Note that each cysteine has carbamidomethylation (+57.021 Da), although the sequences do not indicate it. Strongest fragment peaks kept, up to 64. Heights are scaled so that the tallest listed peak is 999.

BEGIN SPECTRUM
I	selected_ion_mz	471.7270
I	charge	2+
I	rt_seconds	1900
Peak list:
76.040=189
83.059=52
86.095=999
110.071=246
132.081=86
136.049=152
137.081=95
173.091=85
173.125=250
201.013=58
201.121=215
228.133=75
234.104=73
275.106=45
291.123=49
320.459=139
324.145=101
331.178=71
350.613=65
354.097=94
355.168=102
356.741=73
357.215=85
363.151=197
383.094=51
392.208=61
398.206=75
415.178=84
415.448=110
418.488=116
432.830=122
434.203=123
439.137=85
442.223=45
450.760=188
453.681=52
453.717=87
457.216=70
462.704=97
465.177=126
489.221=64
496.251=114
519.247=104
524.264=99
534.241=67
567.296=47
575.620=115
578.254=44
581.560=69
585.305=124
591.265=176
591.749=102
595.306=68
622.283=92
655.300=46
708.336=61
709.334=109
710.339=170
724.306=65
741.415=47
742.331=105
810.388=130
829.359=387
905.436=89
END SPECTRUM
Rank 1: LSWHAGGTGG [0.98]
Modified residues: none | Elemental formula: C41H59N13O13 | Error: +4.2 ppm | Intensity explained: 45% | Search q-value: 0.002 | Taxon: Haloferax mediterranei | Cleavage: one end was not made by the enzyme | Residues the ladder does not order: W3-H4
Fragment ions: 86.095 imm(L/I); 829.359 y9; 173.125 a2; 110.071 imm(H); 201.121 b2; 76.040 y1; 810.388 b8; 434.203 b9++; 709.334 b7; 742.331 y8; 355.168 b7++; 324.145 int. WH; 524.264 b4; 415.178 y9++; 234.104 y3; 595.306 b5; 724.306 y8-H2O; 291.123 y4; 567.296 a5

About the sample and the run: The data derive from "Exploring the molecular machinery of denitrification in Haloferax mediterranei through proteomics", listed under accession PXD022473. Species: Haloferax mediterranei ATCC 33500. Digestion protease: trypsin. Fragmentation mode: CID.